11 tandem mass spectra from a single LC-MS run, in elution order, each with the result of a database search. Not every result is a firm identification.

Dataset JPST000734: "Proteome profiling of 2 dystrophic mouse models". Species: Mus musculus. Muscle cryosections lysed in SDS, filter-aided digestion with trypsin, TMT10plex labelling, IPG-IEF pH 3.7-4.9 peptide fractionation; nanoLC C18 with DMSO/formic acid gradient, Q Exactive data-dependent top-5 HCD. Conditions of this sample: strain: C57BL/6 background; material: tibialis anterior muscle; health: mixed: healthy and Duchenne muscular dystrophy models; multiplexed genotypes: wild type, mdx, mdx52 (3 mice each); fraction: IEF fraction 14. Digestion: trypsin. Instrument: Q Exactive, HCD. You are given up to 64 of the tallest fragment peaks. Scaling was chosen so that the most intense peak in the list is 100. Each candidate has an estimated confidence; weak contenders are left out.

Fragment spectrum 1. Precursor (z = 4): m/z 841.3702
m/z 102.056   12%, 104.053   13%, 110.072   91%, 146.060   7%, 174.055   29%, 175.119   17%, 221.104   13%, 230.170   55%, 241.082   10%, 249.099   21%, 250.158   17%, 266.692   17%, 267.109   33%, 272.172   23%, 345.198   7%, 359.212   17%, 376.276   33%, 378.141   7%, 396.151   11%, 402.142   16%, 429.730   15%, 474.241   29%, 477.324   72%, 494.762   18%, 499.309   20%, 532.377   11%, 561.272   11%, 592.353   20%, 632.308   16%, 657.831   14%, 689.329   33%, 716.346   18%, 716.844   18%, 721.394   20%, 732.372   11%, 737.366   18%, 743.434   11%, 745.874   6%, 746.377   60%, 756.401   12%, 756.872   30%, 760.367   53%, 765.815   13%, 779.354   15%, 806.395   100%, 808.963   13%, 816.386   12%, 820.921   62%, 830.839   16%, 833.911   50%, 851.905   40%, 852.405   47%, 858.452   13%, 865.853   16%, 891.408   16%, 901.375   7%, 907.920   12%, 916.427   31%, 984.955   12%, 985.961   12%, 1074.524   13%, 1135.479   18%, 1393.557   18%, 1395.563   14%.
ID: [+229.1629]-EDSAGAMEDEEHEAAEGEQESATTEARPR as its M+1 isotope
Chance of being right: 99%
Modifications: a TMT 6/10/11-plex tag on the N-terminus
Molecular formula: C130[13C]4H210N39[15N]O59S
Source protein: DnaJ homolog subfamily C member 1 (Dnajc1, Q61712)
Precursor neutral mass: 3361.452 Da (M+1 peak)
Explained peaks: imm H at 110.072; cleaved tag at 230.170; b6 at 760.367; y16 2+ M+1 at 852.405; y16 2+ at 851.905; b5 at 689.329; y17 2+ at 916.427; b2 at 474.241; y2 at 272.172; y4 at 499.309; b9 at 1135.479; y13 2+ M+1 at 716.844; b11 at 1393.557; y9 2+ at 494.762; y13 2+ at 716.346; y4 2+ at 250.158; y1 at 175.119; b1 at 359.212; b7 at 891.408; b4 at 632.308; b14 2+ at 865.853; b12 2+ at 765.815; imm M at 104.053; imm E at 102.056; y18 2+ at 984.955; y15 2+ at 816.386; y17-NH3 2+ at 907.920; b3 at 561.272; internal-EEH at 396.151; a6 at 732.372; b15 2+ at 901.375; internal-EEH-H2O at 378.141

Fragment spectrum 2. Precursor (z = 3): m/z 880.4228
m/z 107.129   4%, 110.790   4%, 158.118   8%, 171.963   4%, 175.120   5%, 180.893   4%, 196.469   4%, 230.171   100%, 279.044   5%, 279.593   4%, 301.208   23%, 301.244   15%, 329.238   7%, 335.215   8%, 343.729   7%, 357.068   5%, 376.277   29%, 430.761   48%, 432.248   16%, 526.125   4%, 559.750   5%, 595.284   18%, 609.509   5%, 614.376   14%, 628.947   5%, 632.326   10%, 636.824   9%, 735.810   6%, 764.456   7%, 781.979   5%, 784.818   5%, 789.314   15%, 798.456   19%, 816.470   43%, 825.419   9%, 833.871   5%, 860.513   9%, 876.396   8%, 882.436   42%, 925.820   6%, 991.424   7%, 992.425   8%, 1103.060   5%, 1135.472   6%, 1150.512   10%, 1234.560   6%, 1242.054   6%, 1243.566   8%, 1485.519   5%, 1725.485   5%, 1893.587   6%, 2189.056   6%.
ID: [+229.1629]-AMAEEDN[+0.9840]GSIGEETDSSPGRK[+229.1629]
Chance of being right: 90%
Modifications: a TMT 6/10/11-plex tag on the N-terminus, deamidation on N7 and a TMT 6/10/11-plex tag on K21
Molecular formula: C101[13C]8H177N27[15N]2O44S
Source protein: Stromal interaction molecule 1 (Stim1, P70302)
Precursor neutral mass: 2638.247 Da
Explained peaks: cleaved tag at 230.171; y6 2+ at 430.761; y15 2+ at 882.436; y1 at 376.277; b1 at 301.208; b2 at 432.248; b4 at 632.326; y6 at 860.513; b6 at 876.396; b7 M+1 at 992.425; y4-NH3 2+ at 335.215; b7 at 991.424; y4 2+ at 343.729; b9 at 1135.472

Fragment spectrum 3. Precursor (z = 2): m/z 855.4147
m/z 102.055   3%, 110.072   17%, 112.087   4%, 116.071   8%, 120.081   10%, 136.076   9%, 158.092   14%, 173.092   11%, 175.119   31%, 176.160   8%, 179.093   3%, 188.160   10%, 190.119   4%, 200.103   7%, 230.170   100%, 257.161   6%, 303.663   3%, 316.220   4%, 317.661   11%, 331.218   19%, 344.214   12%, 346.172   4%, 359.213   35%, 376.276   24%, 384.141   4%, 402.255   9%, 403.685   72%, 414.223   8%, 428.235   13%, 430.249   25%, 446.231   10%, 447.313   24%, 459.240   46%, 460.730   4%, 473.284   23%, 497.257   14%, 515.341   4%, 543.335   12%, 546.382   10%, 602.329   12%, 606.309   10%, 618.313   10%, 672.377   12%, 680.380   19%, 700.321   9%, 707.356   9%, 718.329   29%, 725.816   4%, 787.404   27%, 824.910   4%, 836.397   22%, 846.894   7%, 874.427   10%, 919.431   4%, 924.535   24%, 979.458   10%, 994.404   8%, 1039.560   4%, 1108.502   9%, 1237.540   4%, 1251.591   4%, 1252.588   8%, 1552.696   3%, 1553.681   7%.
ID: [+229.1629]-NDFTEE[+14.0157]EEAQVR
Chance of being right: 85%
Alternative assignments: anything else 15%
Modifications: a TMT 6/10/11-plex tag on the N-terminus and methylation on E6
Molecular formula: C69[13C]4H113N18[15N]O28
Source protein: S-phase kinase-associated protein 1 (Skp1, Q9WTX5)
Precursor neutral mass: 1708.815 Da
Explained peaks: cleaved tag at 230.170; b2 at 459.240; y1 at 175.119; y4 at 473.284; b5 at 836.397; y1-NH3 at 158.092; y5 at 602.329; b1 at 344.214; b6 at 979.458; y7 at 874.427; b3 at 606.309; imm F at 120.081; b4 at 707.356; b7 at 1108.502; p-NH3 2+ at 846.894; y2-NH3 at 257.161; a1 at 316.220; b8 at 1237.540; imm R-NH3 at 112.087; y10 at 1251.591; imm E at 102.055

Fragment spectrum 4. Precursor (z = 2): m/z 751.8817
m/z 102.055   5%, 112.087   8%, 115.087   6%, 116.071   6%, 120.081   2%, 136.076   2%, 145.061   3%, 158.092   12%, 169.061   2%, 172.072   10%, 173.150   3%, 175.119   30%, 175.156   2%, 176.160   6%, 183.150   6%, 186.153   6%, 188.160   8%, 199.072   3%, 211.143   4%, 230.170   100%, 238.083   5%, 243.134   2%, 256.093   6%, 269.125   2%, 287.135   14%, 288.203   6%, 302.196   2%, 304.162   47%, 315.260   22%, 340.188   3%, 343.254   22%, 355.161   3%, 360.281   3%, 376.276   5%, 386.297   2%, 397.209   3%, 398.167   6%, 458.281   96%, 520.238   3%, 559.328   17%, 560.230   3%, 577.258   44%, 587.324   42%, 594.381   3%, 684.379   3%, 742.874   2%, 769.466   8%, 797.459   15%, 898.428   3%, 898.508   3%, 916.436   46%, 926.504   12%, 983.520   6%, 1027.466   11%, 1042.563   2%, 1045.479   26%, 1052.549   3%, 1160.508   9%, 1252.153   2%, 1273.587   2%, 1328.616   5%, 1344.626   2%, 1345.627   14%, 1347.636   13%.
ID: no confident match
Precursor neutral mass: 1501.749 Da

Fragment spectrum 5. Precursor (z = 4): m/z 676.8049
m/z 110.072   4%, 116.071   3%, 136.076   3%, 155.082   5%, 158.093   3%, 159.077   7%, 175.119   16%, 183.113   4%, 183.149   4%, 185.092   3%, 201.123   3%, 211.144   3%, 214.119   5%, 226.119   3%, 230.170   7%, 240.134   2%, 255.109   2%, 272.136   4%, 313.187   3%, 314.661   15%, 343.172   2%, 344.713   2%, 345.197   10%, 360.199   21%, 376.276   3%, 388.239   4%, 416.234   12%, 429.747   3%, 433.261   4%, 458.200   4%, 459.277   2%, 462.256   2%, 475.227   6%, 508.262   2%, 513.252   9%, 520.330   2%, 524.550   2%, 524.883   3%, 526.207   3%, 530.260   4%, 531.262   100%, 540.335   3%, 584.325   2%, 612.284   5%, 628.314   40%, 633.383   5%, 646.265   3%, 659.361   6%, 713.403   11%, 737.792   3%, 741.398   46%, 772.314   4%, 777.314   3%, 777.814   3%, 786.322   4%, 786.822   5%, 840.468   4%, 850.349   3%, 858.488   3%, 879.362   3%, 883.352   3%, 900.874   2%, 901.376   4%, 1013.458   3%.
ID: [+229.1629]-DADPLVTGAPGAPM[+15.9949]DLQC[+57.0215]HDANR with a calcium ion in place of two protons (+37.947 Da); the site is not settled
Chance of being right: 45%
Alternative assignments: [+229.1629]-DADPLVTGAP[+15.9949]GAPMDLQC[+57.0215]HDANR and a calcium ion in place of two protons (+37.947 Da), position not fixed by the fragments 40%; anything else 15%
The site of the modification is ambiguous.
Source protein: Myomesin 2 (Myom2, Q14BI5)
Precursor neutral mass: 2703.190 Da
Explained peaks for the leading candidate: b3 at 531.262; b5 at 741.398; b4 at 628.314; y3 at 360.199; y1 at 175.119; b2 at 416.234; a5 at 713.403; b1 at 345.197; b3-H2O at 513.252; internal-TG at 159.077; cleaved tag at 230.170; y4 at 475.227; internal-PG at 155.082; y5 at 612.284; y2-NH3 at 272.136; y6 at 772.314; internal-VT-H2O at 183.113; a2 at 388.239; y4-NH3 at 458.200; b6 at 840.468; internal-PL-CO at 183.149; imm H at 110.072; y8 at 1013.458; internal-GAP at 226.119; y1-NH3 at 158.093; y7-NH3 at 883.352; internal-VT at 201.123; internal-PL at 211.144; y3-NH3 at 343.172

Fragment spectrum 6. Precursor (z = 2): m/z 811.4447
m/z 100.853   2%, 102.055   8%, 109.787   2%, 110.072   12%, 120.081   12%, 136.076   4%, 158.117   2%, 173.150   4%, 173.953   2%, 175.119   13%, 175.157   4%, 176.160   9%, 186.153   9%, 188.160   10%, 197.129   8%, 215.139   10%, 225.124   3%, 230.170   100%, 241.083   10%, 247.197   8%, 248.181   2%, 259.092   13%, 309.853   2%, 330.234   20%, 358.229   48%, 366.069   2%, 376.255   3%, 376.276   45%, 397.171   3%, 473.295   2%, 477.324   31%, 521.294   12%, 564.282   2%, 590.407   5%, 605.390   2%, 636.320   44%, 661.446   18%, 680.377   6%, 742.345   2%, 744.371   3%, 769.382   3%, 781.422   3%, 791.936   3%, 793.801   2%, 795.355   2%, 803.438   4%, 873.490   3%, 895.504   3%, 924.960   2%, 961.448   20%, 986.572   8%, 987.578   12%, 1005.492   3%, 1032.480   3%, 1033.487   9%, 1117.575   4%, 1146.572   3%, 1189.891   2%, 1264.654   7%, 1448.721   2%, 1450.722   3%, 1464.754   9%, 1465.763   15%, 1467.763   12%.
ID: [+229.1629]-QYDID[-18.0106]DAITK[+229.1629]
Chance of being right: 50%
Alternative assignments: [+229.1629]-QYDIDD[-18.0106]AITK[+229.1629] 40%
The site of the modification is ambiguous.
Source protein: Plectin (Plec, Q9QXS1)
Precursor neutral mass: 1620.875 Da
Explained peaks for the leading candidate: cleaved tag at 230.170; b1 at 358.229; y1 at 376.276; b3 at 636.320; y2 at 477.324; b6 at 961.448; a1 at 330.234; y4 at 661.446; b2 at 521.294; internal-IT at 215.139; y7 at 986.572; internal-IT-H2O at 197.129; y9 at 1264.654; y3 at 590.407; imm Y at 136.076; internal-ID[-18.0106]DA at 397.171; y6 at 873.490; b7 at 1032.480

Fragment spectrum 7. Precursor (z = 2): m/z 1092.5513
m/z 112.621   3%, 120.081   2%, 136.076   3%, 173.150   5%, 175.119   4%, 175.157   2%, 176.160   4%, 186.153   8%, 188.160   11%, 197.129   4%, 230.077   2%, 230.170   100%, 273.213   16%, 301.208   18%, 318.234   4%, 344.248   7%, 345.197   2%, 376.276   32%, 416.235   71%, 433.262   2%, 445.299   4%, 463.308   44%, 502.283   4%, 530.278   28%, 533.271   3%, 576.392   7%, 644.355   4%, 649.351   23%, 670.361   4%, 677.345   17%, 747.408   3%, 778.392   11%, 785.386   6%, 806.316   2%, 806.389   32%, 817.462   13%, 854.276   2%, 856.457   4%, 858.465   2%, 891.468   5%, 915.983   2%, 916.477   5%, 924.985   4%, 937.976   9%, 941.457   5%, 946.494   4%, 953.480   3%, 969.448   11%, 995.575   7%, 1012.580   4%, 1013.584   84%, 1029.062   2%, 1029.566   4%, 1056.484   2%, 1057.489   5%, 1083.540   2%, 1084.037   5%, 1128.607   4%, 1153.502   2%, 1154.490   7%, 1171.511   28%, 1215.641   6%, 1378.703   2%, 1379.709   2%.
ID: [+229.1629]-ADNFEYSDPVD[-18.0106]GSISK[+229.1629]
Chance of being right: 60%
Alternative assignments: [+229.1629]-ADNFEYSDPVDGS[-18.0106]ISK[+229.1629] 25%
The site of the modification is ambiguous.
Source protein: Phosphoglucomutase-1 (Pgm1, Q9D0F9)
Precursor neutral mass: 2183.088 Da
Explained peaks for the leading candidate: cleaved tag at 230.170; y8 at 1013.584; b2 at 416.235; y2 at 463.308; b5 at 806.389; y1 at 376.276; b8 at 1171.511; b3 at 530.278; a4 at 649.351; b1 at 301.208; b4 at 677.345; a1 at 273.213; y6 at 817.462; b6 at 969.448; a5 at 778.392; y3 at 576.392; y8-H2O at 995.575; b8-NH3 at 1154.490; y10 at 1215.641; a6 at 941.457; p-NH3 2+ at 1084.037; a3 at 502.283; y2-H2O at 445.299; y9 at 1128.607; internal-PV at 197.129; imm Y at 136.076; p-H2O 2+ at 1083.540; b8-H2O at 1153.502; b7 at 1056.484; y11 at 1378.703; y11 M+1 at 1379.709; internal-DN at 230.077; imm F at 120.081

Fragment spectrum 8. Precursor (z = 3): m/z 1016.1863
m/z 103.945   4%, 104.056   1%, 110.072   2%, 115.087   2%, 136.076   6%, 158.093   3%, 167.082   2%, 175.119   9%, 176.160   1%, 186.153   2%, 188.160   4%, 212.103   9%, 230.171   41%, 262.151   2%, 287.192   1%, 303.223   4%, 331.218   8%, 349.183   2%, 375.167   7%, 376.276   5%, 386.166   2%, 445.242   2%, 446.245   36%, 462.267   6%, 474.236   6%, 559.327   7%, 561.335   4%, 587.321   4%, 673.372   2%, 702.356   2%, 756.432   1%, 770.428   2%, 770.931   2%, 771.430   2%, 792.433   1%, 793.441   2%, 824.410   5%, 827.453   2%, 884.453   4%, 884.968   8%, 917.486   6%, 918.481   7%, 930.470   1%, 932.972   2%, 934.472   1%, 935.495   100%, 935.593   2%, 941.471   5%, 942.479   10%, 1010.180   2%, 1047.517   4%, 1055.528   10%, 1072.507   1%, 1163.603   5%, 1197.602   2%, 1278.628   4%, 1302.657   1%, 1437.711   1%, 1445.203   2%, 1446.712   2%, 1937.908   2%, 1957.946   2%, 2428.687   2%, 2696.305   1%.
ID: [+229.1629]-TDLNH[+15.9949]ENLK[+229.1629]GGDDLDPNYVLSSR
Chance of being right: 65%
Alternative assignments: anything else 35%
Precursor neutral mass: 3045.537 Da
Explained peaks: y8 at 935.495; cleaved tag at 230.171; b2 at 446.245; b13 2+ at 942.479; y1 at 175.119; internal-PN at 212.103; b1 at 331.218; b12 2+ at 884.968; internal-PNY at 375.167; b3 at 559.327; y8-H2O at 917.486; internal-PNYV at 474.236; imm Y at 136.076; y4 at 462.267; y10 at 1163.603; y11 at 1278.628; a1 at 303.223; y5 at 561.335; internal-PNYVL at 587.321; y1-NH3 at 158.093; b11 2+ at 827.453; y3 at 349.183; imm H at 110.072; y2 at 262.151; b9 2+ M+2 at 771.430; b4 at 673.372; p-H2O 3+ at 1010.180; y4-NH3 at 445.242; b9 2+ M+1 at 770.931; b9 2+ at 770.428

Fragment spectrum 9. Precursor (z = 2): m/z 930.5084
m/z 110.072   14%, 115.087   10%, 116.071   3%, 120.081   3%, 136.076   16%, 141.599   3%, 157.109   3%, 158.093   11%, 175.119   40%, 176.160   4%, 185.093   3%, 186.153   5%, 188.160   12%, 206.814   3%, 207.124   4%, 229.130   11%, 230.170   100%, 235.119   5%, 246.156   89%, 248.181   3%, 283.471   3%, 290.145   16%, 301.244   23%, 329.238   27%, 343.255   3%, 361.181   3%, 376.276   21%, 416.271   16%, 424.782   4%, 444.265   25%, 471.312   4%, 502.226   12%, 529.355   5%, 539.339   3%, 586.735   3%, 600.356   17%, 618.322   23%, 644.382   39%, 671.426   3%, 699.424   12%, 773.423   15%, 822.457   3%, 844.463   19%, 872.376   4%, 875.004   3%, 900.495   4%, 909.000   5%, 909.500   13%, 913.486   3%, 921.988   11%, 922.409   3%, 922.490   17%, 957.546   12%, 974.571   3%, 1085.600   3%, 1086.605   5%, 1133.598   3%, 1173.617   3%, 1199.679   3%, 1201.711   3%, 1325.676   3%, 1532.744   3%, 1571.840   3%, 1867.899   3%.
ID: [+229.1629]-VSLDEALQRGTVDAR as its M+1 isotope
Chance of being right: 70%
Alternative assignments: [+229.1629]-VSLDEALQ[+0.9840]RGTVDAR 20%
A deamidated peptide is hard to tell from a heavier isotope of the unmodified one.
Source protein: Plectin (Plec, Q9QXS1)
Precursor neutral mass: 1859.002 Da (M+1 peak)
Explained peaks for the leading candidate: cleaved tag at 230.170; y2 at 246.156; y1 at 175.119; b4 at 644.382; b1 at 329.238; a1 at 301.244; y6 at 618.322; b6 at 844.463; b2 at 416.271; b5 at 773.423; b7 at 957.546; y1-NH3 at 158.093; y2-NH3 at 229.130; y10 at 1086.605; b3 at 529.355; y1-H2O at 157.109; b8 at 1085.600; y3 at 361.181

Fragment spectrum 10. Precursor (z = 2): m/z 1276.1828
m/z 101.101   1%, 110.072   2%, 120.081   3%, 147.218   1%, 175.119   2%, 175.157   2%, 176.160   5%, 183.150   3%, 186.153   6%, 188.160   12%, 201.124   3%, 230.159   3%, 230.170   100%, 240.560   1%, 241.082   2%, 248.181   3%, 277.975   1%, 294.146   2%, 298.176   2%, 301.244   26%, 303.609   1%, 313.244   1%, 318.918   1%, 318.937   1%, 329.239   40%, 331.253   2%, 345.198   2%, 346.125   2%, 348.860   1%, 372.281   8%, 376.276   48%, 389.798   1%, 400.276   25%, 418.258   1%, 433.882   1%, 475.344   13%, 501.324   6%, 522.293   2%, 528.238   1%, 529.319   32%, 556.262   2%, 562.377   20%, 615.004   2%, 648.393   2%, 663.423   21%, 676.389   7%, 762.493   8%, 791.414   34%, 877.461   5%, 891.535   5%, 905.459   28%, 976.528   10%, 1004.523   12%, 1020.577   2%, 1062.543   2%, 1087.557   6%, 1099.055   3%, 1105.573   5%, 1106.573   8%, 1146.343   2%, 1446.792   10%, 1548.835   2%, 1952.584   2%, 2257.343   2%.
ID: [+229.1629]-VAEFN[+0.9840]NVTPLSEEEVTSVK[+229.1629]
Chance of being right: 98%
Modifications: a TMT 6/10/11-plex tag on the N-terminus, deamidation on N5 and a TMT 6/10/11-plex tag on K19
Molecular formula: C107[13C]8H185N23[15N]2O39
Source protein: Microtubule-associated protein 4 (Map4, P27546)
Precursor neutral mass: 2550.351 Da
Explained peaks: cleaved tag at 230.170; y1 at 376.276; b1 at 329.239; b5 at 791.414; b3 at 529.319; b6 at 905.459; a1 at 301.244; b2 at 400.276; y4 at 663.423; y3 at 562.377; y2 at 475.344; b7 at 1004.523; a7 at 976.528; y11 at 1446.792; y5 at 762.493; a2 at 372.281; b4 at 676.389; a3 at 501.324; b8-H2O at 1087.557; b8 at 1105.573; y6 at 891.535; a6 at 877.461; imm F at 120.081; internal-VT at 201.124; y7 at 1020.577; internal-SEE at 346.125; a4 at 648.393; internal-PLSEE at 556.262; internal-VTP at 298.176

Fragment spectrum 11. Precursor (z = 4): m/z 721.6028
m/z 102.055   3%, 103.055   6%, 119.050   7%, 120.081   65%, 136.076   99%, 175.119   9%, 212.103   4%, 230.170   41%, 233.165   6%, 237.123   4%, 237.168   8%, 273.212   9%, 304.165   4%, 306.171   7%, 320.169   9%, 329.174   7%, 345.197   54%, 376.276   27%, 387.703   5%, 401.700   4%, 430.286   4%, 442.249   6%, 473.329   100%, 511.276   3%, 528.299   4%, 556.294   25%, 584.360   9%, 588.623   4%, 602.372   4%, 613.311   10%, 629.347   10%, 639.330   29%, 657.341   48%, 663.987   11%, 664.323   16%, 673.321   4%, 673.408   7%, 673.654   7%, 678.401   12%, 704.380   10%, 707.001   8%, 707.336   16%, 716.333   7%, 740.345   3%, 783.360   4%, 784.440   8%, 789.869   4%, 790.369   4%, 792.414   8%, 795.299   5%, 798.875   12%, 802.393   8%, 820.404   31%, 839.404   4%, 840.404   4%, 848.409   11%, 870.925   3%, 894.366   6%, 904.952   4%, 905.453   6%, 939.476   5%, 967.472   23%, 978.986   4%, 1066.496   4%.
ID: [+229.1629]-DPNTYFIVGTAM[+15.9949]VYPEEAEPK[+229.1629] + a calcium ion in place of two protons (+37.947 Da) (site open)
Chance of being right: 90%
Source protein: DNA damage-binding protein 1 (Ddb1, Q3U1J4)
Precursor neutral mass: 2882.382 Da
Explained peaks: y2 at 473.329; imm Y at 136.076; imm F at 120.081; b1 at 345.197; b4 at 657.341; cleaved tag at 230.170; b5 at 820.404; b4-H2O at 639.330; y1 at 376.276; b3 at 556.294; b6 at 967.472; a4 at 629.347; y3-H2O at 584.360; a5 at 792.414; y2 2+ at 237.168; b5-H2O at 802.393; y4 at 673.408; b2 at 442.249; a6 at 939.476; y5 at 840.404; a3 at 528.299; internal-PN at 212.103; y7 at 1066.496; y3 at 602.372; imm E at 102.055